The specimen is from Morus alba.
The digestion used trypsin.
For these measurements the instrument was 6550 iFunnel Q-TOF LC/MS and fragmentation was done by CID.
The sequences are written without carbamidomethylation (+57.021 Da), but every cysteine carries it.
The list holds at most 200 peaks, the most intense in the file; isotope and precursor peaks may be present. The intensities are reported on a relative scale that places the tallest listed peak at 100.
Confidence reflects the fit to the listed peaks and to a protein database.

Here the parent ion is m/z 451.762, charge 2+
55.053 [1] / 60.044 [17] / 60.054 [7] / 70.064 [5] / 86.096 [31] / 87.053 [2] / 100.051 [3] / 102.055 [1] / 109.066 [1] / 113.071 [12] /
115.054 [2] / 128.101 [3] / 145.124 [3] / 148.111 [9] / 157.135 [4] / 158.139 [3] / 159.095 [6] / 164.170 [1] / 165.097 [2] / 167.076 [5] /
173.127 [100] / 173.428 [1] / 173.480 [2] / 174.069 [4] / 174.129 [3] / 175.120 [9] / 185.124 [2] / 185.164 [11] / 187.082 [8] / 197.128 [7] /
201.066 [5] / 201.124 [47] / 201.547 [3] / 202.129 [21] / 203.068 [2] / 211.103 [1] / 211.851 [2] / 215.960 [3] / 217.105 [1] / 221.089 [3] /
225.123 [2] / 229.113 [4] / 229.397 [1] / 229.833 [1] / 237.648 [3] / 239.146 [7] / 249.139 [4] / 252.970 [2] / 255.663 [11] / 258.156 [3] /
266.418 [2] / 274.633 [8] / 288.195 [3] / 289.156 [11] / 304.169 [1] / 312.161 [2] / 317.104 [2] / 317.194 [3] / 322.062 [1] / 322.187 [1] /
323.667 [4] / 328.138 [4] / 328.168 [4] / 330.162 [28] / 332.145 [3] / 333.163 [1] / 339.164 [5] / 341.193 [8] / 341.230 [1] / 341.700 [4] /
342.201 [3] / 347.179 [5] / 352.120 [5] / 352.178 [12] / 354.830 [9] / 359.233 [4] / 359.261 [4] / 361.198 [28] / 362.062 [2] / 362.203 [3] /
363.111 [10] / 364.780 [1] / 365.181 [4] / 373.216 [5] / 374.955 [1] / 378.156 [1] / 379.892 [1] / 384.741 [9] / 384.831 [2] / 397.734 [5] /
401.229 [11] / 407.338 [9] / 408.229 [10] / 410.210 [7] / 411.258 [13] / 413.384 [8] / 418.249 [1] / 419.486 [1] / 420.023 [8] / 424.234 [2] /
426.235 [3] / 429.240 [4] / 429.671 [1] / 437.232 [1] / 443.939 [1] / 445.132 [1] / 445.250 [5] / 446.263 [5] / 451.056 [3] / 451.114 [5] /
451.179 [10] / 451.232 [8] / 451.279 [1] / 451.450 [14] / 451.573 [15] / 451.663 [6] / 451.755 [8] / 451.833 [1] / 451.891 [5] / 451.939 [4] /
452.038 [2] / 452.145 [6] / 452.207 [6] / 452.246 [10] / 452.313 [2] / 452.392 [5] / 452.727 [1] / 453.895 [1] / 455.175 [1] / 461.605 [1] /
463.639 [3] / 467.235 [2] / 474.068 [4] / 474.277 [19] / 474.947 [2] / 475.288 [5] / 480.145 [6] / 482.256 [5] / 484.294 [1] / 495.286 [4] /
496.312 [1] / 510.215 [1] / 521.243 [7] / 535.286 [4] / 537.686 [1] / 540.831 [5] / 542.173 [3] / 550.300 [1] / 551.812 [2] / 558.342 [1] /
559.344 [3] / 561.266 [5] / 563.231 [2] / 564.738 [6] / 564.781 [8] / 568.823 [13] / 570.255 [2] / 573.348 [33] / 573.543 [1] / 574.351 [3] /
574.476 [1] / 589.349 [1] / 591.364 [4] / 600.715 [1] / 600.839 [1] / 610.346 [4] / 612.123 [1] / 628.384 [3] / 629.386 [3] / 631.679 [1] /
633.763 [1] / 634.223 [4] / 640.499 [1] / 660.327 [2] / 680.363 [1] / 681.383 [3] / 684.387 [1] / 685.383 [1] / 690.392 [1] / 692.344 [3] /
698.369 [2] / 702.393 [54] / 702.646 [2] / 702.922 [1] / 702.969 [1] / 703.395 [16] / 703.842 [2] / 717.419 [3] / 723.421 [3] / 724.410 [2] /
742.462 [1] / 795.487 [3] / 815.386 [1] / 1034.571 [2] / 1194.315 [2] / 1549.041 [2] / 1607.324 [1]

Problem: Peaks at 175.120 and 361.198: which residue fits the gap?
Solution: gap=186.078; residue=tryptophan (W); residue mass=186.079

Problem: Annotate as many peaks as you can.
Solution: [(60.044, "a1"), (86.096, "L/I immonium"), (102.055, "E immonium"), (173.127, "a2"), (175.120, "y1"), (201.124, "b2"), (312.161, "b3-18"), (330.162, "b3"), (342.201, "LEV internal"), (361.198, "y2"), (362.203, "y2 13C"), (429.240, "b4"), (451.755, "prec^2"), (474.277, "y3"), (573.348, "y4"), (574.351, "y4 13C"), (684.387, "y5-18"), (702.393, "y5")]

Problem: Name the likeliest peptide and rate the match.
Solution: SLEVIWR - 0.95

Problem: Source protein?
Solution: Alpha-mannosidase (L484_026663, W9SCX2, Morus notabilis), residues 213 to 219; the same sequence is also encoded elsewhere (other genes: 1).

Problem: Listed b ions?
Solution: b2, b3 and b4.